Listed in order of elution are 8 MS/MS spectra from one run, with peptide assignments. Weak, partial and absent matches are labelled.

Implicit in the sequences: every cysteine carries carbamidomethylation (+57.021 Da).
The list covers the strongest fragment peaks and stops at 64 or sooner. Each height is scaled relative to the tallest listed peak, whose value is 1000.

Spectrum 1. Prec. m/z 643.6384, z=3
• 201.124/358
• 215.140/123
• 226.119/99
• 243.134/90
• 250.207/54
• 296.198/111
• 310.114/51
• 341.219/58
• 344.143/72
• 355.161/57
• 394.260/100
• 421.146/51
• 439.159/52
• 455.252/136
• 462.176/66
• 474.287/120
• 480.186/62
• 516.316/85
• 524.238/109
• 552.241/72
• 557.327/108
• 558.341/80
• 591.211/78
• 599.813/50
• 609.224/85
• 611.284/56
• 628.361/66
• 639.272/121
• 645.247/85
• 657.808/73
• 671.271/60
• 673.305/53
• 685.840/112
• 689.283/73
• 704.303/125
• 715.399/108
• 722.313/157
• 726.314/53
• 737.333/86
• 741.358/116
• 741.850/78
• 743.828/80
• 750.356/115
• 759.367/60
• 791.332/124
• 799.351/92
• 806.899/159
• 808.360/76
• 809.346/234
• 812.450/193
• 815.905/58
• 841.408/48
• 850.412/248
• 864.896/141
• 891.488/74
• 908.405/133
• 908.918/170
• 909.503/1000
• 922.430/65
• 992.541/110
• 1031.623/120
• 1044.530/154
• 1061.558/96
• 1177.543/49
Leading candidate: LSLEGDHST[Phospho]PPSAYGSVK[Label:2H(4)] (likely); else LSLEGDHS[Phospho]TPPSAYGSVK[Label:2H(4)] (unlikely)
Localization is not certain.
Observed mass: 1927.893 Da
Fragment annotation (best match):
250.21	y(2)
394.26	y(4)
557.33	y(5)
628.36	y(6)
715.40	y(7)
812.45	y(8)
909.50	y(9)
455.25	y(9)++
1177.54	y(11)
657.81	y(12)++
743.83	y(14)++
808.36	y(15)++
864.90	y(16)++
908.41	y(17)++
201.12	b(2)
891.49	y(9)-H2O
992.54	y(10)-H3PO4
759.37	y(15)-H3PO4++
799.35	y(15)-H2O++
815.91	y(16)-H3PO4++
296.20	b(3)-H2O
922.43	b(9)-H3PO4
215.14	internal LE-CO
243.13	internal LE
310.11	internal GDH
439.16	internal EGDH

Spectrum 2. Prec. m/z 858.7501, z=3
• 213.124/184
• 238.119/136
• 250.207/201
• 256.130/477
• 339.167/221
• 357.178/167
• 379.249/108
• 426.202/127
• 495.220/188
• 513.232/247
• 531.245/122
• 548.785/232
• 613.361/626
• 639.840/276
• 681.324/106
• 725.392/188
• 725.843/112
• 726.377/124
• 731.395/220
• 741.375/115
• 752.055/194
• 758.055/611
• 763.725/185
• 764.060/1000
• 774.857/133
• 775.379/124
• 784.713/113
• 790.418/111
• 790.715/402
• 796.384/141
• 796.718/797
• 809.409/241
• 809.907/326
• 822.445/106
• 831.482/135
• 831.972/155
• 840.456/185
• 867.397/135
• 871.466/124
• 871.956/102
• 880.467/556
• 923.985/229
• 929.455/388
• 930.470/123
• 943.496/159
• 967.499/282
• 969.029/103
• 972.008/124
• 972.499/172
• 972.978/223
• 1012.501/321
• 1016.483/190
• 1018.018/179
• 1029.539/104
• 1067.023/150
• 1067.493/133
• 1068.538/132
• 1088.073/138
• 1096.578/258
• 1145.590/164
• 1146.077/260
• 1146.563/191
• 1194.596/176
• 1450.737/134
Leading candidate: SVPGTTSSPLVGDIS[Phospho]PK[Label:2H(4)]SS[Phospho]PHEVK[Label:2H(4)] (likely); else SVPGTTSSPLVGDIS[Phospho]PK[Label:2H(4)]S[Phospho]SPHEVK[Label:2H(4)] (unlikely)
Localization is not certain.
Observed mass: 2573.228 Da
Fragment annotation (best match):
250.21	y(2)
379.25	y(3)
613.36	y(5)
867.40	y(7)
1096.58	y(9)
548.79	y(9)++
774.86	y(13)++
929.46	y(16)++
972.98	y(17)++
1016.48	y(18)++
1067.02	y(19)++
796.72	y(22)+++
639.84	y(11)-H3PO4++
1450.74	y(13)-H3PO4
880.47	y(16)-H3PO4++
923.99	y(17)-H3PO4++
967.50	y(18)-H3PO4++
1018.02	y(19)-H3PO4++
1068.54	y(20)-H3PO4++
1145.59	y(22)-H3PO4++
796.38	b(9)-H2O
238.12	internal PGT-H2O
256.13	internal PGT
357.18	internal PGTT
531.25	internal PGTTSS

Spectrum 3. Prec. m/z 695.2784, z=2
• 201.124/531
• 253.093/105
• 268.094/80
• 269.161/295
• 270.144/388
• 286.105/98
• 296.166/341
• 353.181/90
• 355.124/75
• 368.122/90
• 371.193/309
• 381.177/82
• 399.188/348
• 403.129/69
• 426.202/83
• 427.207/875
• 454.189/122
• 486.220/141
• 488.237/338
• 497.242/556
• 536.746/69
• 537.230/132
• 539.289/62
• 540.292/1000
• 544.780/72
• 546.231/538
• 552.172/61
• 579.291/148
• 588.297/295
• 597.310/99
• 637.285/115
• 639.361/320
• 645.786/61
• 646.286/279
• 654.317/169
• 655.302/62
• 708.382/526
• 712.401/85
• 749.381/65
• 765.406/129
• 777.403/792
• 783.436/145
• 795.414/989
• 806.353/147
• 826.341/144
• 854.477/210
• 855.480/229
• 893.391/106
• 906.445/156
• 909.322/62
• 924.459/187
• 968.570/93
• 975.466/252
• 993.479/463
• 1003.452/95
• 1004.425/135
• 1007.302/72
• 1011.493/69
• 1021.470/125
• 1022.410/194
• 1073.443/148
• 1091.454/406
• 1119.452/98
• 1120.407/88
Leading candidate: SLS[Phospho]ESS[Phospho]VIMDR[Label:13C(6)] (confident)
Intensity explained: 50%; Observed mass: 1388.542 Da
Fragment annotation:
296.17	y(2)
427.21	y(3)
540.29	y(4)
639.36	y(5)
806.35	y(6)
893.39	y(7)
201.12	b(2)
368.12	b(3)
708.38	y(6)-H3PO4
795.41	y(7)-H3PO4
924.46	y(8)-H3PO4
1004.43	y(8)-H2O
1091.45	y(9)-H3PO4
546.23	y(9)-H3PO4++
270.14	b(3)-H3PO4
399.19	b(4)-H3PO4
486.22	b(5)-H3PO4
646.29	p-H3PO4++

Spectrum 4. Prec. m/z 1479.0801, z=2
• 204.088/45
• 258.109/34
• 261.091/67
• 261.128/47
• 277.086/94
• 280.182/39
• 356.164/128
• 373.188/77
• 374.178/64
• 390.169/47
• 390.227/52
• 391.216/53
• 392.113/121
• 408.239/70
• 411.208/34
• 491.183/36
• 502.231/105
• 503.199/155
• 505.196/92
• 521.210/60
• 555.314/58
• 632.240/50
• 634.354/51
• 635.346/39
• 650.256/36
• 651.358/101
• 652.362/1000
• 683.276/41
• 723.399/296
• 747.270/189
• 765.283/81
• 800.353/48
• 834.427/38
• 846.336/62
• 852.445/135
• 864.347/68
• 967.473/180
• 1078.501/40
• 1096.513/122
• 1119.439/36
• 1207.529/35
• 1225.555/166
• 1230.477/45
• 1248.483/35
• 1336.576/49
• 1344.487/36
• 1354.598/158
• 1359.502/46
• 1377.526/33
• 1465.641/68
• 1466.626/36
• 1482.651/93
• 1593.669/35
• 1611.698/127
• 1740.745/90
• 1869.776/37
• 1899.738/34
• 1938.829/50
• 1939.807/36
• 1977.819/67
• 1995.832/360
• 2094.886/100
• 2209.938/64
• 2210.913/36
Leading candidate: EMLM[Oxidation]EDVGS[Phospho]EEEQEEEDEAPFQEK[Label:2H(4)] (likely); else EM[Oxidation]LMEDVGS[Phospho]EEEQEEEDEAPFQEK[Label:2H(4)] (unlikely)
Localization is not certain.
Observed mass: 2956.146 Da
Fragment annotation (best match):
280.18	y(2)
408.24	y(3)
555.31	y(4)
652.36	y(5)
723.40	y(6)
852.45	y(7)
967.47	y(8)
1096.51	y(9)
1225.56	y(10)
1354.60	y(11)
1482.65	y(12)
1611.70	y(13)
1740.75	y(14)
1869.78	y(15)
261.09	b(2)
374.18	b(3)
521.21	b(4)
650.26	b(5)
765.28	b(6)
864.35	b(7)
390.23	y(3)-H2O
391.22	y(3)-NH3
634.35	y(5)-H2O
834.43	y(7)-H2O
1078.50	y(9)-H2O
1207.53	y(10)-H2O
1336.58	y(11)-H2O
1465.64	y(12)-NH3
1593.67	y(13)-H2O
1938.83	y(16)-H3PO4
1995.83	y(17)-H3PO4
2094.89	y(18)-H3PO4
2209.94	y(19)-H3PO4
356.16	b(3)-H2O
503.20	b(4)-H2O
632.24	b(5)-H2O
747.27	b(6)-H2O
800.35	b(7)-CH4SO
846.34	b(7)-H2O
1119.44	b(10)-H3PO4
1248.48	b(11)-H3PO4
1377.53	b(12)-H3PO4
258.11	internal EQ
261.13	internal LM[Oxidation]
277.09	internal M[Oxidation]E
373.19	internal PFQ
390.17	internal LM[Oxidation]E
392.11	internal M[Oxidation]ED
491.18	internal M[Oxidation]EDV
502.23	internal PFQE
505.20	internal LM[Oxidation]ED

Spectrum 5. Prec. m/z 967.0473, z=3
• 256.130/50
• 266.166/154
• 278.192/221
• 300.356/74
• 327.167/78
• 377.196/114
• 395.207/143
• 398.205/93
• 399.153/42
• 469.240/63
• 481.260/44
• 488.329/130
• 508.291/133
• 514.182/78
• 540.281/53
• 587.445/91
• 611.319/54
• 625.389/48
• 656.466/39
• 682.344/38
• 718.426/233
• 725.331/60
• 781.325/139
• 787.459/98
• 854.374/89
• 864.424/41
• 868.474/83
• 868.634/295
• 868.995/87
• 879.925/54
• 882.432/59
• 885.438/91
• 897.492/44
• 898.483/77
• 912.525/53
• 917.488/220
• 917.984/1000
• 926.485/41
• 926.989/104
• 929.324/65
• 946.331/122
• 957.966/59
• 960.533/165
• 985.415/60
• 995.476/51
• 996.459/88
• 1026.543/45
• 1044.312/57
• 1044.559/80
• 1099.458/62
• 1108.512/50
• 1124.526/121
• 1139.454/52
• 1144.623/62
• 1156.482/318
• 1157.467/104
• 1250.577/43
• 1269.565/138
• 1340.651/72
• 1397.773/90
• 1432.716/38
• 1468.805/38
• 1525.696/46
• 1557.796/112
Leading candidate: GFNGCDS[Phospho]PEPDGEDSLEQS[Phospho]PLLEDK[Label:2H(4)] (probable)
Intensity explained: 21%; Observed mass: 2898.120 Da
Fragment annotation:
266.17	y(2)
395.21	y(3)
508.29	y(4)
718.43	y(6)
1044.31	b(9)
377.20	y(3)-H2O
995.48	y(8)-H2O
996.46	y(8)-NH3
1044.56	y(9)-H3PO4
1124.53	y(9)-H2O
946.33	b(9)-H3PO4
399.15	internal EPDG
514.18	internal PDGED

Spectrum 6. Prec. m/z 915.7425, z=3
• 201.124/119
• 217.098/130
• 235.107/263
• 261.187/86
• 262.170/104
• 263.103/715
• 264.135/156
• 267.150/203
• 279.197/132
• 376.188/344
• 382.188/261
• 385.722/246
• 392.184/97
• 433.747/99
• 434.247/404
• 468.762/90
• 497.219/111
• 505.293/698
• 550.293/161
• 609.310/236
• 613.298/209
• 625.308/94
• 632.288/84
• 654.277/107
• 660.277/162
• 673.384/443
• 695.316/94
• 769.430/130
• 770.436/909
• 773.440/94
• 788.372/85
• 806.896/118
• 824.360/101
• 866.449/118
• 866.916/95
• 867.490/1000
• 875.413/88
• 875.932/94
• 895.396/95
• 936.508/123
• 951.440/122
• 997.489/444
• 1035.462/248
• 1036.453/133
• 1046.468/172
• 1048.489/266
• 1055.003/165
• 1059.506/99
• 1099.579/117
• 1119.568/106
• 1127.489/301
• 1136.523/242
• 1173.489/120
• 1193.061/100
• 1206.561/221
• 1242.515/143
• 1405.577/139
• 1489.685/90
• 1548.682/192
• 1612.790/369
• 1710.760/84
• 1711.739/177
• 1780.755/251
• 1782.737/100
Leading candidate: FDIYDPFHPTDEAYS[Phospho]PPPAPEQK[Label:2H(4)] (confident)
Intensity explained: 68%; Observed mass: 2744.206 Da
Fragment annotation:
279.20	y(2)
505.29	y(4)
673.38	y(6)
770.44	y(7)
385.72	y(7)++
867.49	y(8)
434.25	y(8)++
1710.76	y(15)
1046.47	y(18)++
263.10	b(2)
376.19	b(3)
654.28	b(5)
1035.46	b(8)
1548.68	b(13)
1711.74	b(14)
261.19	y(2)-H2O
262.17	y(2)-NH3
936.51	y(9)-H3PO4
468.76	y(9)-H3PO4++
1099.58	y(10)-H3PO4
550.29	y(10)-H3PO4++
1612.79	y(15)-H3PO4
806.90	y(15)-H3PO4++
997.49	y(18)-H3PO4++
1055.00	y(19)-H3PO4++
1136.52	y(20)-H3PO4++
1780.76	b(15)-H3PO4
1036.45	b(18)-H3PO4++
235.11	a(2)
382.19	internal PFH
392.18	internal DIY
497.22	internal DPFH
695.32	internal PFHPTD

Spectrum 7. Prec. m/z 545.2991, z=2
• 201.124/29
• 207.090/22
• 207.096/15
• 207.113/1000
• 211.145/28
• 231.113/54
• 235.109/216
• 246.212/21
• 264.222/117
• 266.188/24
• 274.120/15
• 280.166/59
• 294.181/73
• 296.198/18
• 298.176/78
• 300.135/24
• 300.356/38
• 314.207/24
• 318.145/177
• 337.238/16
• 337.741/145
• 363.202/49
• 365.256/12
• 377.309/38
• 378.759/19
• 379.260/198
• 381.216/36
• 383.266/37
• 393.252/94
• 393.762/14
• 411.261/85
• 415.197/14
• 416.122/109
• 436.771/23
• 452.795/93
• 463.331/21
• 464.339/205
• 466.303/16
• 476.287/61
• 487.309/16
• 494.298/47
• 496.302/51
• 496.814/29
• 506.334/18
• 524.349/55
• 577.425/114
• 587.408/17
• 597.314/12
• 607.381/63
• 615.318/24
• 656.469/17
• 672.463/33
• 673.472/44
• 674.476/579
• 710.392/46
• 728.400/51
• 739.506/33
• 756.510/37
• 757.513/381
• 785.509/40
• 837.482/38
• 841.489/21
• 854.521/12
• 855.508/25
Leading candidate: SFT[Phospho]PLSILK[Label:2H(4)] (confident)
Intensity explained: 77%; Observed mass: 1088.584 Da
Fragment annotation:
264.22	y(2)
377.31	y(3)
464.34	y(4)
577.43	y(5)
674.48	y(6)
337.74	y(6)++
235.11	b(2)
416.12	b(3)
246.21	y(2)-H2O
656.47	y(6)-H2O
757.51	y(7)-H3PO4
837.48	y(7)-H2O
379.26	y(7)-H3PO4++
452.80	y(8)-H3PO4++
318.15	b(3)-H3PO4
415.20	b(4)-H3PO4
615.32	b(6)-H3PO4
728.40	b(7)-H3PO4
841.49	b(8)-H3PO4
207.11	a(2)
201.12	internal LS
211.15	internal PL
280.17	internal PLS-H2O
296.20	internal LSI-H2O
298.18	internal PLS
314.21	internal LSI
411.26	internal PLSI
524.35	internal PLSIL

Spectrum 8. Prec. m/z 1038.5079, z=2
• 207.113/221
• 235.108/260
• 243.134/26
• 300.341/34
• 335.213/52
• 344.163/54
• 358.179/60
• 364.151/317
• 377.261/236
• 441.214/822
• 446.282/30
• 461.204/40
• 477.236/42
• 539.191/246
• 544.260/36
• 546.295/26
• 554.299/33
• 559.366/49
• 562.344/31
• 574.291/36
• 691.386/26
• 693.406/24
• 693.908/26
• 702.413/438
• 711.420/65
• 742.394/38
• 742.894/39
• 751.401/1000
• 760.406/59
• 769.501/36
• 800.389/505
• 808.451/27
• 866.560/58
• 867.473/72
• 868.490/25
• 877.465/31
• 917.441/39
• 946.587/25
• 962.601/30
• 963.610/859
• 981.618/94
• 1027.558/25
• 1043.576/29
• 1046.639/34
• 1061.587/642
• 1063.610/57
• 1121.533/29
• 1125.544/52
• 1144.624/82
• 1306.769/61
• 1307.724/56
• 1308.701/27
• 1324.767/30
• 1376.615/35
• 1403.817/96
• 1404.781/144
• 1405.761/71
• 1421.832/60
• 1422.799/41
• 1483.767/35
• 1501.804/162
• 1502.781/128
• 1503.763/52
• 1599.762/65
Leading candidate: SFELPPYT[Phospho]PPPILS[Phospho]PVR[Label:13C(6)] (confident)
Intensity explained: 63%; Observed mass: 2075.001 Da
Fragment annotation:
377.26	y(3)
544.26	y(4)
867.47	y(7)
1061.59	y(9)
1599.76	y(13)
800.39	y(13)++
235.11	b(2)
364.15	b(3)
477.24	b(4)
574.29	b(5)
446.28	y(4)-H3PO4
559.37	y(5)-H3PO4
769.50	y(7)-H3PO4
866.56	y(8)-H3PO4
963.61	y(9)-H3PO4
1043.58	y(9)-H2O
1144.62	y(10)-H3PO4
1501.80	y(13)-H3PO4
751.40	y(13)-H3PO4++
917.44	b(8)-H3PO4
207.11	a(2)
546.30	a(5)
243.13	internal EL
358.18	internal PPY
539.19	internal PPYT[Phospho]

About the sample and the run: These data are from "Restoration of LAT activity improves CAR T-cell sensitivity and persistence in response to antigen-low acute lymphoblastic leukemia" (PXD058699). The sample was prepared from Homo sapiens. Conditions of this sample: strain: Jurkat (CD22BBz CAR clone) co-incubated with NALM6; material: cells; time: 15 min co-incubation; extract: phosphopeptides (TiO2 and Fe-NTA enrichment); fraction: high pH fraction 6. The sample was digested using trypsin. Run on Q Exactive HF-X, fragmented with HCD.